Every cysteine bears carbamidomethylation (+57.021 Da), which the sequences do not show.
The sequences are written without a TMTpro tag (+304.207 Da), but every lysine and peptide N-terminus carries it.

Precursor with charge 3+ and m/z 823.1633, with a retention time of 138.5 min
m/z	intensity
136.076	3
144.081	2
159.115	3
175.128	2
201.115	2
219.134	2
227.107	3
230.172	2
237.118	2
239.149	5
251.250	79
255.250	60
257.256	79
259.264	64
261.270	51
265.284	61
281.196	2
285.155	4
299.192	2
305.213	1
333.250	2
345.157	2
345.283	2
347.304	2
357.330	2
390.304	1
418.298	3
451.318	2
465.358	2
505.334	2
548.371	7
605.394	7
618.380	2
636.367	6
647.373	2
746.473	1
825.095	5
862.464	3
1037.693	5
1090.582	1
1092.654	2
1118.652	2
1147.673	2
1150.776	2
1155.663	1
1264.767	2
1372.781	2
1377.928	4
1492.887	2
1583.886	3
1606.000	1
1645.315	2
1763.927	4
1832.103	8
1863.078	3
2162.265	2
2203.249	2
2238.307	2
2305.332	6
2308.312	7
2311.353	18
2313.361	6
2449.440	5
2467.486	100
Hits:
- ISMPEIDLNLKGPK (0.90)
Modified residues: only the fixed ones
Formula: C93[13C]21H194N20[15N]6O30S
Calculated mass: 2466.4702 Da
Bond coverage: 10 of 13
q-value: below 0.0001
Peaks accounted for:
136.076	3	?
144.081	2	?
159.115	3	?
175.128	2	?
201.115	2	?
219.134	2	?
227.107	3	?
230.172	2	?
237.118	2	?
239.149	5	?
251.250	79	?
255.250	60	?
257.256	79	?
259.264	64	?
261.270	51	?
265.284	61	?
281.196	2	?
285.155	4	?
299.192	2	?
305.213	1	whole tag
333.250	2	?
345.157	2	?
345.283	2	?
347.304	2	?
357.330	2	?
390.304	1	a(1)
418.298	3	b(1)
451.318	2	y(1)
465.358	2	?
505.334	2	b(2)
548.371	7	y(2)
605.394	7	y(3)
618.380	2	?
636.367	6	b(3)
647.373	2	?
746.473	1	?
825.095	5	?
862.464	3	b(5)
1037.693	5	y(4)
1090.582	1	b(7)
1092.654	2	?
1118.652	2	?
1147.673	2	?
1150.776	2	y(5)
1155.663	1	?
1264.767	2	?
1372.781	2	?
1377.928	4	?
1492.887	2	?
1583.886	3	?
1606.000	1	y(9)
1645.315	2	?
1763.927	4	?
1832.103	8	y(11)
1863.078	3	b(11)
2162.265	2	?
2203.249	2	?
2238.307	2	?
2305.332	6	?
2308.312	7	?
2311.353	18	?
2313.361	6	?
2449.440	5	?
2467.486	100	?

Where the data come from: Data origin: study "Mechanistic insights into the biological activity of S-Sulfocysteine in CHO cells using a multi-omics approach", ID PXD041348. Species of origin: Cricetulus griseus. Experimental condition: run type: fraction series; strain: CHO-K1 GS; material: cells; extract: tryptic peptides, high pH reversed-phase fraction; fraction: fraction 4. Digestion enzyme: trypsin. Spectra were acquired on timsTOF Pro.